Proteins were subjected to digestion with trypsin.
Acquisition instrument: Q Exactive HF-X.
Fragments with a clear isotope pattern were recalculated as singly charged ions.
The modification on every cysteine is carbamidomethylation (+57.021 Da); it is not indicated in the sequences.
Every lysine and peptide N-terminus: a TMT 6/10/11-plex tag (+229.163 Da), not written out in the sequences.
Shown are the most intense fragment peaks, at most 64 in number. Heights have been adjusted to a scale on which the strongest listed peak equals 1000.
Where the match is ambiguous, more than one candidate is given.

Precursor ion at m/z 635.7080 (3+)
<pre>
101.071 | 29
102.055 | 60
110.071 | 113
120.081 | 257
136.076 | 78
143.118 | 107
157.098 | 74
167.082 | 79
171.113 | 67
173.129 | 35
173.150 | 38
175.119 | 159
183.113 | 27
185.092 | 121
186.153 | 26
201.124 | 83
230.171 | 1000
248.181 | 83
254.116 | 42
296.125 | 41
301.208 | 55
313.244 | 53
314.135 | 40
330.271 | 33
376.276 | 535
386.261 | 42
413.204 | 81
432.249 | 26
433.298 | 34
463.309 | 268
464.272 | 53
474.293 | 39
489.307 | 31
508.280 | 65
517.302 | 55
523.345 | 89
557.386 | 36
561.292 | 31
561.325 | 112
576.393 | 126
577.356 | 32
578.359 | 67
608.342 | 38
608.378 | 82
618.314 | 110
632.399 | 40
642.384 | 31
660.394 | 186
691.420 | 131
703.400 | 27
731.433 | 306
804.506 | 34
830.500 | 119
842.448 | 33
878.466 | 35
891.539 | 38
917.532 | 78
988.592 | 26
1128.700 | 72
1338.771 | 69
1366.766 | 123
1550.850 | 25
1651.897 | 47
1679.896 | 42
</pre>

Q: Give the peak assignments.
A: 376.276 is y1 +K; 463.309 is y2 +S; 576.393 is y3 +L; 691.420 is y4 +D; 804.506 is y5 +L; 891.539 is y6 +S; 988.592 is y7 +P; 474.293 is b2 +PF; 561.325 is b3 +S; 660.394 is b4 +V; 731.433 is b5 +A; 830.500 is b6 +V; 917.532 is b7 +S; 642.384 is b4-H2O; 632.399 is a4; 413.204 is internal PSLD; 120.081 is imm(F); 230.171 is cleaved tag

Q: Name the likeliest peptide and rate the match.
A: PFSVAVSPSLDLSK
Assignment confidence: firm